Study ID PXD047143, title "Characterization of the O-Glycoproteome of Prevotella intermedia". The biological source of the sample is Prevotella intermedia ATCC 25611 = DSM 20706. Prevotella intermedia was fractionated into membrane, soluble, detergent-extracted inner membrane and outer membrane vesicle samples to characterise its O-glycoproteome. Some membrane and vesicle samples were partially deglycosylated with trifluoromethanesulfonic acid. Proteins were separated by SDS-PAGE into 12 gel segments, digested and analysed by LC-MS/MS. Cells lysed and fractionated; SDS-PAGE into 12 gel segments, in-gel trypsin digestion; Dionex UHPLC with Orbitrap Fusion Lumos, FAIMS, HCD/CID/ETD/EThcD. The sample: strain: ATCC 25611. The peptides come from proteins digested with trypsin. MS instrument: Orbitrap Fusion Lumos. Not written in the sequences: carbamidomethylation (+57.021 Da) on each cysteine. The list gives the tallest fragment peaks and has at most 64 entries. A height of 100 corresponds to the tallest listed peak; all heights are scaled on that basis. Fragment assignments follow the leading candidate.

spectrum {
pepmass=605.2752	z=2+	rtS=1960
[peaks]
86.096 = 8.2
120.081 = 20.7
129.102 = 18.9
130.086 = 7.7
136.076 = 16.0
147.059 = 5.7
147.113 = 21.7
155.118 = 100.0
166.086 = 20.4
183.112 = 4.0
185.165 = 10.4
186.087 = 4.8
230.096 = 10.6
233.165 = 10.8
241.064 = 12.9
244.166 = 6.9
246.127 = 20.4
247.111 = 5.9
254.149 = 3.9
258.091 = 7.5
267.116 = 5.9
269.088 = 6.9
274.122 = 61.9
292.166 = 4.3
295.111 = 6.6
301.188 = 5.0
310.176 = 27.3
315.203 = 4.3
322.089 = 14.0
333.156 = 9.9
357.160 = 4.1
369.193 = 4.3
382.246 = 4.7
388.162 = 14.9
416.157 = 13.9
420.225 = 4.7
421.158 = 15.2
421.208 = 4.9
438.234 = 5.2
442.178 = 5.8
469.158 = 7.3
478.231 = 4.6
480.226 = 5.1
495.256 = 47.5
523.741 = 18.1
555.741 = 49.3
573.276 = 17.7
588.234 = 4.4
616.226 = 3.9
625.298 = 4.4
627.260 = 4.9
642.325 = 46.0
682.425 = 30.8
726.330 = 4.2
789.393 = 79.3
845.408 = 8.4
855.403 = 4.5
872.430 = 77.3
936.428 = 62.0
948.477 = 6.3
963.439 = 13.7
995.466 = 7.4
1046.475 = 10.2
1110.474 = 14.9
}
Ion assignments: none
Candidates, best first: no peptide assigned
Neutral mass: 1208.536 Da